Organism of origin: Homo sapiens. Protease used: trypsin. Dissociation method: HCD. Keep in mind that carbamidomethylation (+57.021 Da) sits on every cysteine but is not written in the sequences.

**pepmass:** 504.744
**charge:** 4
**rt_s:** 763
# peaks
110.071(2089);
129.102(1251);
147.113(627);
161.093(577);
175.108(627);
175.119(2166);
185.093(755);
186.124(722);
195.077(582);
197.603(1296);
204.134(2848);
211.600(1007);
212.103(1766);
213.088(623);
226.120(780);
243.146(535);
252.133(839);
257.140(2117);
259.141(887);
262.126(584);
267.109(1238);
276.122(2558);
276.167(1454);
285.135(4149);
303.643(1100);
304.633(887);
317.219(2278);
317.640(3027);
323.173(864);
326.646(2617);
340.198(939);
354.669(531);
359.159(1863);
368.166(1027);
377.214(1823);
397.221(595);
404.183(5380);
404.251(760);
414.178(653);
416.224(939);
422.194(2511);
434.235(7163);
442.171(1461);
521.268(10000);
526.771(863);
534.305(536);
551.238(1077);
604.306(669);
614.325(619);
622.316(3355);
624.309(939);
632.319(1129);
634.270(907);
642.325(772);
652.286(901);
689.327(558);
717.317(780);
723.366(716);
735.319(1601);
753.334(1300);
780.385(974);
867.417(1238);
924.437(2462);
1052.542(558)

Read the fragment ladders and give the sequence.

The precursor appears at m/z 504.744 with charge 4+; its neutral mass is 2014.947 Da.

Starting from water plus a proton (19.018), the y series reads from the C-terminus:
y1 175.119: +156.101 = R
y2 276.167: +101.048 = T
y3 377.214: +101.047 = T
y4 434.235: +57.021 = G
y5 521.268: +87.033 = S
y6 622.316: +101.048 = T
y7 723.366: +101.050 = T
y8 780.385: +57.019 = G
y9 867.417: +87.032 = S
y10 924.437: +57.020 = G
y11 1052.542: +128.105 = K
How far from the last y ion to MH+? 963.41 = an unresolved gap

b ladder as read from the N-terminus, with a proton (1.007) as the base:
b2 285.135: +284.128 = a gap that fits F + H (order open)
b3 422.194: +137.059 = H
b4 551.238: +129.044 = E
b5 652.286: +101.048 = T
b6 753.334: +101.048 = T

The complement of y 1052.542 lies 211.09 from b 753.334: a gap that fits N + P (order open)

Partial sequence: [284.128 Da]HETT[211.09 Da]KGSGTTSGTTR.

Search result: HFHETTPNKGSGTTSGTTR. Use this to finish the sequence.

- HF: calculated 284.127, observed 284.128
- PN: calculated 211.096, observed 211.09
Total: 2014.946 Da calculated, 2014.947 Da from the precursor.

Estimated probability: 0.99
Annotated peaks:
175.12 → y1
276.17 → y2
377.21 → y3
434.24 → y4
521.27 → y5
622.32 → y6
723.37 → y7
780.39 → y8
867.42 → y9
924.44 → y10
1052.54 → y11
526.77 → y11^2+
632.32 → y13^2+
285.14 → b2
422.19 → b3
211.60 → b3^2+
551.24 → b4
276.12 → b4^2+
652.29 → b5
326.65 → b5^2+
753.33 → b6
259.14 → y2-NH3
416.22 → y4-H2O
252.13 → y5-H2O^2+
604.31 → y6-H2O
404.18 → b3-H2O
634.27 → b5-H2O
317.64 → b5-H2O^2+
735.32 → b6-H2O
368.17 → b6-H2O^2+
257.14 → a2
186.12 → internal KG
212.10 → internal PN
243.15 → internal NK
267.11 → internal HE
340.20 → internal PNK
397.22 → internal PNKG
414.18 → internal FHE
110.07 → imm(H)